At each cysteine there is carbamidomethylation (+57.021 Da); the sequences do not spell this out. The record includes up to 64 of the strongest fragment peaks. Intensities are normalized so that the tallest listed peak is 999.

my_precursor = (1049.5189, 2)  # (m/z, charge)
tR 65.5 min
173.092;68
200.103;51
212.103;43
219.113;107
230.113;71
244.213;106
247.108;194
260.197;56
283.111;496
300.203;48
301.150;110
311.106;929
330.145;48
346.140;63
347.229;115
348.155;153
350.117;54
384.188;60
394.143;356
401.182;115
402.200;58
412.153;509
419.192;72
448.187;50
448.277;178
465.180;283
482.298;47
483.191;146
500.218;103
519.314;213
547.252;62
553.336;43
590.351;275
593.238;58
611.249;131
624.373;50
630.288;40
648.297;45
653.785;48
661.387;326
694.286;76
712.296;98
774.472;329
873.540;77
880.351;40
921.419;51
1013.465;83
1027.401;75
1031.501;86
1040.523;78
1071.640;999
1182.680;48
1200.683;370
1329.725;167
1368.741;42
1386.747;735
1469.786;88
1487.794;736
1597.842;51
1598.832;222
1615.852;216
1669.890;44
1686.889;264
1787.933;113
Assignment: M[+15.9949]YTAQTGEEPTVLAAATSIK (firm)
Elemental formula: C90H148N22O33S
Calculated mass: 2097.0300 Da
Error: -3.2 ppm
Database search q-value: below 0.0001
Taxon: Entamoeba histolytica
Precursor neutral mass: 2097.023 Da
Order not shown by the fragments: M1-Y2, P10-T11, I19-K20
Interpreted peaks: 260.197: y2 +IK, 347.229: y3 +S, 448.277: y4 +T, 519.314: y5 +A, 590.351: y6 +A, 661.387: y7 +A, 774.472: y8 +L, 873.540: y9 +V, 1071.640: y11 +PT, 1200.683: y12 +E, 1329.725: y13 +E, 1386.747: y14 +G, 1487.794: y15 +T, 1615.852: y16 +Q, 1686.889: y17 +A, 1787.933: y18 +T, 311.106: b2 +M[+15.9949]Y, 412.153: b3 +T, 483.191: b4 +A, 611.249: b5 +Q, 712.296: b6 +T, 1027.401: b9 +GEE, 1182.680: y12-18, 1368.741: y14-18, 1469.786: y15-18, 1597.842: y16-18, 1598.832: y16-17, 247.108: b2-64, 348.155: b3-64, 394.143: b3-18, 419.192: b4-64, 465.180: b4-18, 547.252: b5-64, 593.238: b5-18, 648.297: b6-64, 694.286: b6-18, 880.351: b8-18, 283.111: a2, 1040.523: precursor-18^2, 173.092: internal-TA, 200.103: internal-AQ, 212.103: internal-QT-18, 230.113: internal-QT, 301.150: internal-TAQ, 402.200: internal-TAQT, 482.298: internal-PTVLA, 553.336: internal-PTVLAA

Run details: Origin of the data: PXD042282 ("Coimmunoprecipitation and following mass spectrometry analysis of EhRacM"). The sample was taken from Entamoeba histolytica HM-1:IMSS. Sample details: strain: HM-1:IMSS; material: trophozoites; genotype: empty vector (pEhEx-HA mock); treatment: DSP crosslinking; medium: BIS medium; extract: anti-HA co-immunoprecipitation eluate. The digesting enzyme was trypsin. The data come from Orbitrap Fusion Lumos.